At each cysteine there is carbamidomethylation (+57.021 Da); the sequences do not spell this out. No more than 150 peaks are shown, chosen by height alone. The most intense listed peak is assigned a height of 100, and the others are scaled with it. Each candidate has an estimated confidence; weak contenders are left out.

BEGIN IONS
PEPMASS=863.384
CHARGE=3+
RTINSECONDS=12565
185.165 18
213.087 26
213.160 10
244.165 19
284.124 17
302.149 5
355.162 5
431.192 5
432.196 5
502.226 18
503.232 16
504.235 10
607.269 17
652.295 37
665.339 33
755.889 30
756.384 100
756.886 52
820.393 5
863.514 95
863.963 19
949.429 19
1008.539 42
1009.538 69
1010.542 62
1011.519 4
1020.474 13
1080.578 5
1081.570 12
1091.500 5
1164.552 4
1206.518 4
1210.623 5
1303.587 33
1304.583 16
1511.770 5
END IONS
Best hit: WGPYFFEAEGTPDAAENVEAMEK
Confidence in the match: 0.90
Molecular formula: C117H162N26O39S
Theoretical neutral mass: 2587.1213 Da
Intensity explained: 23%
Bond coverage: 7 of 22
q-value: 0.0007
Taxon: Pseudomonas putida
Order taken from the database: W1-T11, N17-V18, E19-K23
Fragment assignments: int PDA = 284.124; int PDAA = 355.162; int VEAM = 431.192; y9-17^2 = 502.226; y5 = 607.269; y12^2 = 652.295; y7 = 820.393; y8 = 949.429; y9 = 1020.474; y10 = 1091.500; y11 = 1206.518; y12 = 1303.587; y12 M+1 = 1304.583

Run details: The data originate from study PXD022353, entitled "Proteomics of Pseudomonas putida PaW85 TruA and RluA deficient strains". Biological source: Pseudomonas putida KT2440. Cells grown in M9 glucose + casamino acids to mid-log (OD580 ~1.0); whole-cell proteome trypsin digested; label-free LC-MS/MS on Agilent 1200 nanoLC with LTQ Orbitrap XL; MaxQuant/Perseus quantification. Conditions of this sample: strain: PaW85 (KT2440 isogenic); material: whole cells; genotype: truA deletion; medium: M9 glucose + casamino acids; time: mid-log phase. The proteins had been digested by trypsin. These spectra were measured on LTQ Orbitrap XL.